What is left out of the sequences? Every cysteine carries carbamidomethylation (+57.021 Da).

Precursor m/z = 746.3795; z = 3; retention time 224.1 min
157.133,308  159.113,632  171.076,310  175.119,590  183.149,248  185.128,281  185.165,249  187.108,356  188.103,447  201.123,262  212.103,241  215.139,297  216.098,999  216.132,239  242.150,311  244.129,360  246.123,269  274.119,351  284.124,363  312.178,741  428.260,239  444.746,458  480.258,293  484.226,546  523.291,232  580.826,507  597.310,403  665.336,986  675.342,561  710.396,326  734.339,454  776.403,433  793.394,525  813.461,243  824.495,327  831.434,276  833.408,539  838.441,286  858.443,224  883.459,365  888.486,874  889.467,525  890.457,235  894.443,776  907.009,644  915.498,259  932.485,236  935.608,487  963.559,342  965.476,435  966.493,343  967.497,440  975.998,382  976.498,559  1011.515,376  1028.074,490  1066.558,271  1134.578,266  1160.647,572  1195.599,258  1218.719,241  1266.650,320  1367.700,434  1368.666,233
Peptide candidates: {"NTAGQDVALTAEVQ(deam)QLLGDHR": "90%", "NTAGQDVALTAEVQQ(deam)LLGDHR": "10%"}
These differ only in where the modification sits.
Mods: deamidation on Q14; Chemical formula: C93H153N29O35; Calculated monoisotopic mass: 2236.1084 Da; Error: +3.7 ppm; Intensity explained: 32%; Cleavages seen: 14 of 20; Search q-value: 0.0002; Residues whose order the peaks leave open: N1-T2, G4-Q5, D6-V7, A8-L9, Q14-Q15, G18-D19
Marked peaks for the first candidate: [(175.119, "y1"), (188.103, "a2"), (216.098, "b2"), (312.178, "y2"), (484.226, "y4"), (597.310, "y5"), (675.342, "y12-H2O++"), (710.396, "y6"), (776.403, "y14++"), (883.459, "y16++"), (967.497, "y8"), (975.998, "y18++"), (976.498, "y18++ M+1"), (1011.515, "y19++"), (1066.558, "y9"), (1195.599, "y10"), (1266.650, "y11"), (1367.700, "y12")]

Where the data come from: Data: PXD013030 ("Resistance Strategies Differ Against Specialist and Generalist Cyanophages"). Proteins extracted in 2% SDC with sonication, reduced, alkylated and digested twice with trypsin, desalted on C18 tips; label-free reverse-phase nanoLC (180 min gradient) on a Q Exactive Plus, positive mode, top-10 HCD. Conditions of this sample: organism: Synechococcus; treatment: cyanophage infection. Protein cleavage by trypsin. MS2 fragmentation method: HCD.